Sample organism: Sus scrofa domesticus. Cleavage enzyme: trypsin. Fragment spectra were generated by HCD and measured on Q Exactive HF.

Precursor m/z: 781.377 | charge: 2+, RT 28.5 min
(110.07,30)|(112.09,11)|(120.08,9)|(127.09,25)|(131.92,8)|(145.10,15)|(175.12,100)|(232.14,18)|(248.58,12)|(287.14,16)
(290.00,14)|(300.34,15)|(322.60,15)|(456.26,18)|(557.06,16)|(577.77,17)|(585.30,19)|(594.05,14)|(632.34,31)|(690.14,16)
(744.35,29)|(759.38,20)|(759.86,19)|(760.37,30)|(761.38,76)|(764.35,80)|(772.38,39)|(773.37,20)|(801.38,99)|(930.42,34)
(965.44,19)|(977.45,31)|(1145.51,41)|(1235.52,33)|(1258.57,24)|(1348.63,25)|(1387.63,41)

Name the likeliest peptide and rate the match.
(cam)-RLEETDESQLER
Confidence: very likely, 85%
Other possibilities: none of these (long shot, 15%)

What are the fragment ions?
112.09 (immonium R-NH3), 175.12 (y1), 287.14 (y2-NH3), 456.26 (b3), 585.30 (b4), 632.34 (y5), 744.35 (y6-NH3), 761.38 (y6), 772.38 (precursor-H2O(2+)), 801.38 (b6), 930.42 (b7), 977.45 (y8), 1145.51 (b9), 1235.52 (y10), 1348.63 (y11), 1387.63 (b11)

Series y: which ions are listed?
y1, y5, y6, y8, y10 and y11.

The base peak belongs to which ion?
m/z 175.12, ion y1, the last residue (R), charge 1+.

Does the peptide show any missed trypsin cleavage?
1 missed: after R1.

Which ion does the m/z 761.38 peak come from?
Peak m/z 761.38 -> y6: the last 6 residues (ESQLER), charge 1+.